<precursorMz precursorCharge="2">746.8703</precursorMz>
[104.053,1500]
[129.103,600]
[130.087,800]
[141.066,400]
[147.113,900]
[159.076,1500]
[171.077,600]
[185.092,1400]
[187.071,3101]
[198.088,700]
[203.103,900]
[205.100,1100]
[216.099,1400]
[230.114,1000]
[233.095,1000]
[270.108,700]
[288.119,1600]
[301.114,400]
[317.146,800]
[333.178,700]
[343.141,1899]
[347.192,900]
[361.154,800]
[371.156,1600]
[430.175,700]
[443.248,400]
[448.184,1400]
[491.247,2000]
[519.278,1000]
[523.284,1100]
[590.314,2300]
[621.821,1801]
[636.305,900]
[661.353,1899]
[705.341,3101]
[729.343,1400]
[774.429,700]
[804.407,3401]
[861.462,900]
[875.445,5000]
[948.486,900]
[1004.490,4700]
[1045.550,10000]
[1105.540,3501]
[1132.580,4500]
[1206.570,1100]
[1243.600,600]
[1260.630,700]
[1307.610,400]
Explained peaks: 147.11 y1 +K; 333.18 y3 +GE; 491.25 y5 +SA; 590.31 y6 +V; 661.35 y7 +A; 774.43 y8 +L; 861.46 y9 +S; 948.49 y10 +S; 1045.55 y11 +P; 523.28 y11++; 1132.58 y12 +S; 1260.63 y13 +Q; 233.10 b2 +MT; 361.15 b3 +Q; 448.18 b4 +S; 129.10 y1-H2O; 130.09 y1-NH3; 1243.60 y13-NH3; 621.82 y13-H2O++; 343.14 b3-H2O; 430.18 b4-H2O; 205.10 a2; 141.07 int SA-H2O; 159.08 int SA; 185.09 int SP; 187.07 int GE; 198.09 int QS-H2O; 216.10 int QS; 230.11 int TQ; 317.15 int TQS; 104.05 imm. M
Candidates, best first:
- MTQSPSSLAVSAGEK	confident, 99%
Modifications: none | Chemical formula: C61H105N17O24S | Explained intensity: 61% | Precursor neutral mass: 1491.726 Da | Peptide ends: one end was not made by the enzyme

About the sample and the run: This sample is of Mus musculus origin. Sample conditions: material: brain. Digest: trypsin. Instrument | Q Exactive.